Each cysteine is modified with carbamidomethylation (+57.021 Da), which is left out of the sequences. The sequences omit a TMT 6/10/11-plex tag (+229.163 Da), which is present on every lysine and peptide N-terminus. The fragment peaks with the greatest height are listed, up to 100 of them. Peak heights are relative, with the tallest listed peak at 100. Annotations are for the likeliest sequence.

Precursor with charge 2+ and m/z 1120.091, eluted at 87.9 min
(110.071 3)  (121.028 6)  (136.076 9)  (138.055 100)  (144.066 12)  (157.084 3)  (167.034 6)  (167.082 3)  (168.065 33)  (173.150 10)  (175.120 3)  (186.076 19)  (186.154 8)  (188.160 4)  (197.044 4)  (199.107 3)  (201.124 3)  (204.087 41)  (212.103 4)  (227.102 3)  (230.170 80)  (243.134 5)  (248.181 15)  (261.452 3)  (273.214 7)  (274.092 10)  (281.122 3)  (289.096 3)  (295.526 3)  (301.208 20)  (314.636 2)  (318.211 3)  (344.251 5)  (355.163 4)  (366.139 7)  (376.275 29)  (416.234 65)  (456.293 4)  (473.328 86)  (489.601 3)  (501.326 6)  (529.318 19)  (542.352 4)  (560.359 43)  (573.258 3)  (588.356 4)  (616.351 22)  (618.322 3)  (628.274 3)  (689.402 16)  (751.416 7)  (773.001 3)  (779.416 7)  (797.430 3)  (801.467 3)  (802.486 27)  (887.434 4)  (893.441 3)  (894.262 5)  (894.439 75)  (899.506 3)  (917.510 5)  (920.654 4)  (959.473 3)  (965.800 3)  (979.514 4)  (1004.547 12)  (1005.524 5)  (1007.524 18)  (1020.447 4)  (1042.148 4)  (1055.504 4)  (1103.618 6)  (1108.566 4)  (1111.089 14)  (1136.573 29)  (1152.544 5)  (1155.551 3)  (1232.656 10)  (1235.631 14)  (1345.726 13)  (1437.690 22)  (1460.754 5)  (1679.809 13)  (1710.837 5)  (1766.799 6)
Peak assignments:
mz,ion
376.275,y1 +K
473.328,y2 +P
560.359,y3 +S
689.402,y4 +E
802.486,y5 +L
917.510,y6 +D
1004.547,y7 +S
1103.618,y8 +V
1232.656,y9 +E
1345.726,y10 +I
1460.754,y11 +D
301.208,b1 +A
416.234,b2 +D
529.318,b3 +L
616.351,b4 +S
779.416,b5 +Y
894.439,b6 +D
1007.524,b7 +I
1136.573,b8 +E
1235.631,b9 +V
1437.690,b11 +SD
1679.809,b13 +LE
542.352,y3-H2O
899.506,y6-H2O
273.214,a1
501.326,a3
588.356,a4
751.416,a5
1108.566,a8
1111.089,prec-H2O 2+
201.124,int(LS)
243.134,int(IE)
136.076,Y immonium
230.170,intact tag
Sequence: ADLSYDIEVSDLESPK - 99%
Chemical formula: C93[13C]8H161N19[15N]2O35
Matched intensity: 63%
Bond coverage: 15 of 15
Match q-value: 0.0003

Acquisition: The sample comes from Canis lupus familiaris. CSF proteins (35 µg) reduced, alkylated, acetone-precipitated, trypsin-digested, TMT 10-plex labelled with pooled internal standard (131); nano-LC on 50 cm PepMap C18, 120 min gradient, Q Exactive Plus positive DDA Top8. Sample conditions: material: cerebrospinal fluid; multiplexed groups: intervertebral disc herniation and healthy control, with pooled internal standard. The enzyme used for digestion was trypsin. Acquisition instrument: Q Exactive Plus.